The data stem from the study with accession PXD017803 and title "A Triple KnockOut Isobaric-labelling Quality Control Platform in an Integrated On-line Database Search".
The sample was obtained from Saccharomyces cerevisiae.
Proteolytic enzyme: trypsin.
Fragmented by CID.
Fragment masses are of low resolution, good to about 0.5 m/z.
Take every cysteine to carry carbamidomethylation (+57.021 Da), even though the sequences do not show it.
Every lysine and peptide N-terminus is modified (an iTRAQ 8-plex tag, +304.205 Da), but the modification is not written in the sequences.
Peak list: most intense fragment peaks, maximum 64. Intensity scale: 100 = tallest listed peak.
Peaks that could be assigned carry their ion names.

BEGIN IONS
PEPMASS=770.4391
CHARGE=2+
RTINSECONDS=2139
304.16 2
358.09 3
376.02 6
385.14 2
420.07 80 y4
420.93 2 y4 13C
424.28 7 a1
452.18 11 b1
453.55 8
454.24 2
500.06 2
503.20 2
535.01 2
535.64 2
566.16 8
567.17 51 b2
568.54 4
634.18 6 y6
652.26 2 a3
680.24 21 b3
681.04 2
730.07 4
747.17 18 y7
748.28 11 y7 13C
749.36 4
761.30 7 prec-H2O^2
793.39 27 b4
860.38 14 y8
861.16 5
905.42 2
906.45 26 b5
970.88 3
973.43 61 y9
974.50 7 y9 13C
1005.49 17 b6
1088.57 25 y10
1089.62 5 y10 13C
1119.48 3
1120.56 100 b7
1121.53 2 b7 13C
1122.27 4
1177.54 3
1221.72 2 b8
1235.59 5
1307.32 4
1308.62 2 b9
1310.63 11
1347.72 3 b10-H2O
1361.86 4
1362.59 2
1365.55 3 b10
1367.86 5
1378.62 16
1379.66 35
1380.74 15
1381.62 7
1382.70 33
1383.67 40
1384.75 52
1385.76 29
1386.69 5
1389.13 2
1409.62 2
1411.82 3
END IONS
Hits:
- FDIIIVDTSGR	99%
Mods: only the fixed ones; Chemical formula: C62[13C]7H114N17[15N]O21; Precursor mass error: +1.6 ppm; Intensity explained: 60%; Cleavages seen: 10 of 10; Protein match: Signal recognition particle subunit SRP54 (SRP54, P20424); Protein positions: 192-202